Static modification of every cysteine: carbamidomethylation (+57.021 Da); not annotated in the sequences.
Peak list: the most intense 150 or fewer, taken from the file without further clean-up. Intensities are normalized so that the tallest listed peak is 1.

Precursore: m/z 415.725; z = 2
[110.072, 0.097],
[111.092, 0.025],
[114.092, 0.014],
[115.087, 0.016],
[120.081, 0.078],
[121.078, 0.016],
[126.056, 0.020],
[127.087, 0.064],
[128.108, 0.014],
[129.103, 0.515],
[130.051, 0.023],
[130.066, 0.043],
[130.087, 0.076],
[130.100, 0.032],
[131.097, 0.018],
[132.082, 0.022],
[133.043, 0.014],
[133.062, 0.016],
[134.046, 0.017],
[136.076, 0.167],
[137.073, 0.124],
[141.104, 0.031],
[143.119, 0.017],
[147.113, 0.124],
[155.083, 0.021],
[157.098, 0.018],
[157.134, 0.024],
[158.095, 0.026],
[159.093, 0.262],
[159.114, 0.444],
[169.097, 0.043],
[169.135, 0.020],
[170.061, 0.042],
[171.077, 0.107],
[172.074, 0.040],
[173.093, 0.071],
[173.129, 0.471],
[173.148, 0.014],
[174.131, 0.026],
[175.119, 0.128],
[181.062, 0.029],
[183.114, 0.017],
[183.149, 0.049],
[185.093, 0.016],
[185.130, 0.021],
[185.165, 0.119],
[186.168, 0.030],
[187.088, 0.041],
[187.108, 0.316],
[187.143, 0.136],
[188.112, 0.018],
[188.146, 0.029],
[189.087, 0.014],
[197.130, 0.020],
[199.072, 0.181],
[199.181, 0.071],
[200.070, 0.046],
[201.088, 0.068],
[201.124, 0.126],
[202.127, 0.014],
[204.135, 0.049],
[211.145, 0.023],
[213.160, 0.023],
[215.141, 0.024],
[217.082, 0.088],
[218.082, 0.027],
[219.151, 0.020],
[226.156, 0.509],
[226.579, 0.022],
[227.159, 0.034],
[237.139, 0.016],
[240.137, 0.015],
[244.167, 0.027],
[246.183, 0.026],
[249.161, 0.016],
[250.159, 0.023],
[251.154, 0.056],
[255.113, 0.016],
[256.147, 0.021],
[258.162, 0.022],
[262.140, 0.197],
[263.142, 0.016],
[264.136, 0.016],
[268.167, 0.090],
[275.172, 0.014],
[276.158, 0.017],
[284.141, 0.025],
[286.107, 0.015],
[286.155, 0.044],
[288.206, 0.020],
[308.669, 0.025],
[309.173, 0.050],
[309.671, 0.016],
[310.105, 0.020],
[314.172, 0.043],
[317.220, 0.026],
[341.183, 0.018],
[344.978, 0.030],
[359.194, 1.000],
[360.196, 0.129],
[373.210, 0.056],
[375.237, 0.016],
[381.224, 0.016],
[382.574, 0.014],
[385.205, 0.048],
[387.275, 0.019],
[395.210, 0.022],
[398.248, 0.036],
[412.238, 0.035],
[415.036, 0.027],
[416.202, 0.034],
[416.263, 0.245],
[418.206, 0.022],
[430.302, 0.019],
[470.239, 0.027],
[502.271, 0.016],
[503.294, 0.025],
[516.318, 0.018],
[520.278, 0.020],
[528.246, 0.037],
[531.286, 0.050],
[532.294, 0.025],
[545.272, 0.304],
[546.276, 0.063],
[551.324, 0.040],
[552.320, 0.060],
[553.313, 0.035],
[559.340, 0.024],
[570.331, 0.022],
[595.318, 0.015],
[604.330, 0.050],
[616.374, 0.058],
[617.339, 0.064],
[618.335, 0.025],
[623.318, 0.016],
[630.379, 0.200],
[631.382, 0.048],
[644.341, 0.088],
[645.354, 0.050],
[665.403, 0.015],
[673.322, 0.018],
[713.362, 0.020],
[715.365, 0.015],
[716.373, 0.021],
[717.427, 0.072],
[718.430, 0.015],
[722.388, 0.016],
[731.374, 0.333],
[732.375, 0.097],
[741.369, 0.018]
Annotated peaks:
mz,ion
134.046,y1 +D
262.140,y2 +K
359.194,y3 +P
545.272,y4 +W
644.341,y5 +V
731.374,y6 +S
187.108,b2 +VS
341.183,y3-H2O
528.246,y4-NH3
264.136,y4-H2O++
713.362,y6-H2O
169.097,b2-H2O
268.167,b3-H2O
159.114,a2
470.239,internal-SVWP
159.093,immonium W
188.112,b2 isotope
263.142,y2 isotope
360.196,y3 isotope
546.276,y4 isotope
732.375,y6 isotope
Peptide: VSVWPKD 98%
PTMs: none | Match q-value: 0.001

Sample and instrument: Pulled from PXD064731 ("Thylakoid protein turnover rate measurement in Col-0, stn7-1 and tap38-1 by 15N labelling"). The material is from Arabidopsis thaliana. Recorded for this sample: strain: Col-0; genotype: wild type; treatment: 15N metabolic labelling. Proteolytic enzyme: trypsin. Measured on Orbitrap Exploris 240 (HCD).